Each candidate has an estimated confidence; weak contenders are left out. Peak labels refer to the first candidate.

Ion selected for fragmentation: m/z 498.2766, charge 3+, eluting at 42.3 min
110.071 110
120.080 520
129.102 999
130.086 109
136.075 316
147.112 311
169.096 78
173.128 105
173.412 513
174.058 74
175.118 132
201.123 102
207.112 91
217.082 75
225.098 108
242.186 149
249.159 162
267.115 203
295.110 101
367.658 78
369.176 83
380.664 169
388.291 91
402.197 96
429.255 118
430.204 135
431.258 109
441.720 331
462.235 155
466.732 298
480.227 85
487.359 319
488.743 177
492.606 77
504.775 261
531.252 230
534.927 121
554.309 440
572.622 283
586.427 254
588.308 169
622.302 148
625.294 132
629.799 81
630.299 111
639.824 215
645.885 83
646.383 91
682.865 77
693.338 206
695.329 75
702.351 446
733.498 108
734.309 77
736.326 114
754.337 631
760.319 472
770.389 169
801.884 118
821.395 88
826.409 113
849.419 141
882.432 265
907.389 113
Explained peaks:
120.080 immonium F
129.102 y1-H2O
130.086 y1-NH3
147.112 y1
380.664 b7²⁺
388.291 y3
487.359 y4
531.252 b5
586.427 y5
733.498 y6
760.319 b7
907.389 b8
Assignment: RTGSENDFVVLKK, probability 0.99
Calculated mass: 1491.8045 Da | Precursor error: +2.3 ppm | Cleavages seen: 6 of 12 | From protein: Keratin, type II cytoskeletal 1b (KRT77, Q7Z794) | Species: Homo sapiens | Measured neutral mass: 1491.808 Da | Residues the ladder does not order: R1-E5, N6-D7, L11-K12

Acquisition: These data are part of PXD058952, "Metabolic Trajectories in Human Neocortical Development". In terms of species, the sample is from Homo sapiens. Digestion of the proteins employed trypsin. Data were collected with HCD fragmentation on Orbitrap Fusion.